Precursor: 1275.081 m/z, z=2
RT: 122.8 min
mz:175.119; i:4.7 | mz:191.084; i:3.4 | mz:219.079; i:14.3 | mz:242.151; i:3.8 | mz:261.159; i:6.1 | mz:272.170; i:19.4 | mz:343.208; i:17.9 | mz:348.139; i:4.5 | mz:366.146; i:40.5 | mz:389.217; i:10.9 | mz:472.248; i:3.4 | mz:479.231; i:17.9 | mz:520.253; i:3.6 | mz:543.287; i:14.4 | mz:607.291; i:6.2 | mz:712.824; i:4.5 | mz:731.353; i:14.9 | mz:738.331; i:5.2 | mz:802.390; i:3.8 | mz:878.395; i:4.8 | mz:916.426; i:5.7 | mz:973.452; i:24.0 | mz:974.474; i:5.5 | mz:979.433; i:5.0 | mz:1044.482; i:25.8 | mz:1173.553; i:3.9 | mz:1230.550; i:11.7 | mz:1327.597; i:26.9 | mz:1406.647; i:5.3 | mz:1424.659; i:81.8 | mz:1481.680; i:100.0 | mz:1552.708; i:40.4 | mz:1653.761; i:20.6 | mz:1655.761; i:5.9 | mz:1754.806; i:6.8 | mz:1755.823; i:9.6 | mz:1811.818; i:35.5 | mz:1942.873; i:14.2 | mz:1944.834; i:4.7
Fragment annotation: y(1) +R at 175.119, y(2) +P at 272.170, y(3) +A at 343.208, y(4) +E at 472.248, y(5) +A at 543.287, y(7) +GM at 731.353, y(8) +A at 802.390, y(10) +GG at 916.426, y(11) +G at 973.452, y(12) +A at 1044.482, y(14) +GE at 1230.550, y(15) +P at 1327.597, y(16) +P at 1424.659, y(16)²⁺ at 712.824, y(17) +G at 1481.680, y(18) +A at 1552.708, y(19) +T at 1653.761, y(20) +T at 1754.806, y(21) +G at 1811.818, y(22) +M at 1942.873, b(2) +SM at 219.079, b(3) +F at 366.146, b(4) +L at 479.231, b(5) +Q at 607.291, b(6) +M at 738.331, y(16)-H2O at 1406.647, b(3)-H2O at 348.139, b(8)-H2O at 878.395, b(9)-H2O at 979.433, a(2) at 191.084, int(LQ) at 242.151, int(FL) at 261.159, int(FLQ) at 389.217, y(20) M+1 at 1755.823
Sequence: SMFLQMGTTAGPPGEAGGGAGMAEAPR (almost certain)
Modified residues: none; Elemental formula: C106H169N31O36S3; From protein: Neurabin-2 (Ppp1r9b, Q6R891); Position in protein: 59-85; Order not shown by the fragments: S1-M2, G14-E15, G21-M22

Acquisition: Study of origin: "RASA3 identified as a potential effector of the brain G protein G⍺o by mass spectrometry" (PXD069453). The analysed material came from Mus musculus. The sample: material: whole brain lysate immunoprecipitate; treatment: anti-Gαo IP, GDP; dose: 100 µM nucleotide; extract: gel plug in-gel tryptic digest. enzyme=trypsin. The data come from Q Exactive Plus.